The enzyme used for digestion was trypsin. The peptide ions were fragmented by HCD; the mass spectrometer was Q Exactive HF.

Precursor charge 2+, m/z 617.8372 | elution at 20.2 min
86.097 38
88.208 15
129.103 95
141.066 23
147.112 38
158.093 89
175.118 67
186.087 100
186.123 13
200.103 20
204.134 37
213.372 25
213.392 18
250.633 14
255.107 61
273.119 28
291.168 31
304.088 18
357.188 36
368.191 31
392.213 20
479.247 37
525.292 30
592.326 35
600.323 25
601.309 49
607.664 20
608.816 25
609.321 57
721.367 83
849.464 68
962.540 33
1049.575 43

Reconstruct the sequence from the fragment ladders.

The 2+ precursor ion, m/z 617.8372, has neutral mass 1233.660 Da.

From the C-terminus, the y series, with water plus one proton (19.018) as its origin:
y1 147.112: +128.094 = K
y2 204.134: +57.022 = G
y3 291.168: +87.034 = S
y4 392.213: +101.045 = T
y5 479.247: +87.034 = S
y6 592.326: +113.079 = L/I
y7 721.367: +129.041 = E
y8 849.464: +128.097 = K
y9 962.540: +113.076 = L/I
y10 1049.575: +87.035 = S
Beyond the last y ion, up to the whole peptide (MH+): 185.09 = possibly A + N, or G + Q

b ladder as read from the N-terminus, with a proton (1.007) as the base:
b2 186.087: +185.080 = possibly A + N, or G + Q
b3 273.119: +87.032 = S

Putting the steps together: <gap 185.080>SLKELSTSGK. This is not a full sequence. L is written for L/I.

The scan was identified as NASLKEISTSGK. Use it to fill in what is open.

185.080 Da is NA, whose residues add up to 185.080.
Total: 1233.656 Da calculated, 1233.660 Da from the precursor.

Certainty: 0.99
Fragment ions: 86.097 = Imm-L/I, 129.103 = y(1)-18, 147.112 = y(1), 158.093 = a(2), 186.087 = b(2), 186.123 = y(2)-18, 204.134 = y(2), 255.107 = b(3)-18, 273.119 = b(3), 291.168 = y(3), 368.191 = b(4)-18, 392.213 = y(4), 479.247 = y(5), 525.292 = y(10)(2+), 592.326 = y(6), 609.321 = precursor-17(2+), 721.367 = y(7), 849.464 = y(8), 962.540 = y(9), 1049.575 = y(10)